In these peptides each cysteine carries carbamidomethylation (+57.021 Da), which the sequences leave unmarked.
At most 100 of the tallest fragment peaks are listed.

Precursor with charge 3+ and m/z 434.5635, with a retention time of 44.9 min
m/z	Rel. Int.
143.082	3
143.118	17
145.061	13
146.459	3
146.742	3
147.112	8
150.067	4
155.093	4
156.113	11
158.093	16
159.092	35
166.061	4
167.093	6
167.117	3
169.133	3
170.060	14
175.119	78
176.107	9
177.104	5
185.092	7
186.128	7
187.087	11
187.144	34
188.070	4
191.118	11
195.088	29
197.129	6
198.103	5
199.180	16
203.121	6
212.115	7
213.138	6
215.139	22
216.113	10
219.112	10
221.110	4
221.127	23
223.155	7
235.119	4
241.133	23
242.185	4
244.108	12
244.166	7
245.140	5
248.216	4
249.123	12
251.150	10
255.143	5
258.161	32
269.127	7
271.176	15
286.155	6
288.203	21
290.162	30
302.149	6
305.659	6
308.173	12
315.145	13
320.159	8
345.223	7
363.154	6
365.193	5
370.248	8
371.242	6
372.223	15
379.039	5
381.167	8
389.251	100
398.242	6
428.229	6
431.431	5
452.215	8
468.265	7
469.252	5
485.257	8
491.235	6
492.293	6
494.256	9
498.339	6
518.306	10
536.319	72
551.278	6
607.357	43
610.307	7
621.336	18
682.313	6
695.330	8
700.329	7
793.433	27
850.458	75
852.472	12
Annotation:
m/z 175.119: y1 +R
m/z 288.203: y2 +I
m/z 389.251: y3 +T
m/z 536.319: y4 +F
m/z 607.357: y5 +A
m/z 793.433: y6 +W
m/z 850.458: y7 +G
m/z 494.256: y8 2+ +H
m/z 145.061: b2 +GS
m/z 695.330: b7
m/z 158.093: y1-NH3
m/z 271.176: y2-NH3
m/z 371.242: y3-H2O
m/z 372.223: y3-NH3
m/z 518.306: y4-H2O
m/z 485.257: y8-H2O 2+
m/z 491.235: b6-H2O
m/z 167.093: int HG-CO
m/z 187.144: int TI-CO
m/z 191.118: int AF-CO
m/z 195.088: int HG
m/z 197.129: int TI-H2O
m/z 215.139: int TI
m/z 216.113: int GW-CO
m/z 219.112: int AF
m/z 221.127: int FT-CO
m/z 223.155: int LH-CO
m/z 244.108: int GW
m/z 249.123: int FT
m/z 251.150: int LH
m/z 302.149: int AFT-H2O
m/z 308.173: int GLH
m/z 315.145: int GWA
m/z 320.159: int AFT
m/z 365.193: int GLHG
m/z 381.167: int HGW
m/z 159.092: imm W
Best candidate: GSGLHGWAFTIR (prob. 99%)
Elemental formula: C60H88N18O15; Theoretical neutral mass: 1300.6677 Da; Bonds covered: 9 of 11; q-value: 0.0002; Taxon: Madurella mycetomatis; Order not shown by the fragments: G1-S2, G3-L4

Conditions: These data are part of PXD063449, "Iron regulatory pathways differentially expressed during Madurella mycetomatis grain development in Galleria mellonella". The sample was sourced from Madurella mycetomatis. Conditions of this sample: strain: MM55; material: mycelia; treatment: iron limitation; time: 7 days; medium: iron-deplete yeast nitrogen base with glucose and glutamine, pH 6.5; extract: SDS lysate, FASP tryptic digest. Protease used: trypsin. Acquisition details: instrument Q Exactive, fragmentation HCD.